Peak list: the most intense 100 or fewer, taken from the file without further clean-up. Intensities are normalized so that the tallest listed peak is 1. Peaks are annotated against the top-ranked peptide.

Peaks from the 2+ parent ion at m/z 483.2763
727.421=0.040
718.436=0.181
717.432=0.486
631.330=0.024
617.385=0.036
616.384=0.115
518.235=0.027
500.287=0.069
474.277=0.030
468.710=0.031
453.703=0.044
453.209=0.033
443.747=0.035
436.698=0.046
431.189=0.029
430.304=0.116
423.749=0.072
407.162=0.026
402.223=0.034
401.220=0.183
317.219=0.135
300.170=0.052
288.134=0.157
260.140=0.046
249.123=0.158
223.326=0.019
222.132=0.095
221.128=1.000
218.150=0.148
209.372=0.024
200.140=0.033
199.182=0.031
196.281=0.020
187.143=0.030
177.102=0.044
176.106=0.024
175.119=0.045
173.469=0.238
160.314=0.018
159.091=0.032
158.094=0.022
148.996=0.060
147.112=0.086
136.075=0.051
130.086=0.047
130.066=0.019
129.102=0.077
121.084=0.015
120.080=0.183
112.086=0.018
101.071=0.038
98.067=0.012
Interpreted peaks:
mz,ion
120.080,immonium F
121.084,immonium F M+1
129.102,y1-H2O
130.086,y1-NH3
147.112,y1
159.091,immonium W
200.140,y2-H2O
218.150,y2
221.128,a2
222.132,a2 M+1
249.123,b2
260.140,internal TW-CO
288.134,internal TW
300.170,internal WL
317.219,y3
401.220,internal TWL
402.223,internal TWL M+1
423.749,y7-H2O++
430.304,y4
474.277,precursor-H2O++
500.287,internal TWLV
518.235,b4-H2O
616.384,y5
617.385,y5 M+1
631.330,b5-H2O
717.432,y6
718.436,y6 M+1
Likeliest peptide: TFTWLVAK
Probability: 99%
Modifications: none | Formula: C48H72N10O11 | Error: -0.2 ppm | Bond coverage: 6 of 7 | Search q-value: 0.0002

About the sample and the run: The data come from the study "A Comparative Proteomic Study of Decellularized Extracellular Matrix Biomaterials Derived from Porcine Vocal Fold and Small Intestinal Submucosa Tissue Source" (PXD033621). The sample analysed here came from Sus scrofa. The study compares the proteomes of decellularized extracellular matrix (dECM) biomaterials from two porcine tissue sources. Native vocal fold tissue, vocal fold dECM, and a commercial small intestinal submucosa dECM were each analysed in six runs. Sample details: material: vocal fold; treatment: decellularized. Protease used: trypsin. Acquisition was done on Orbitrap Fusion.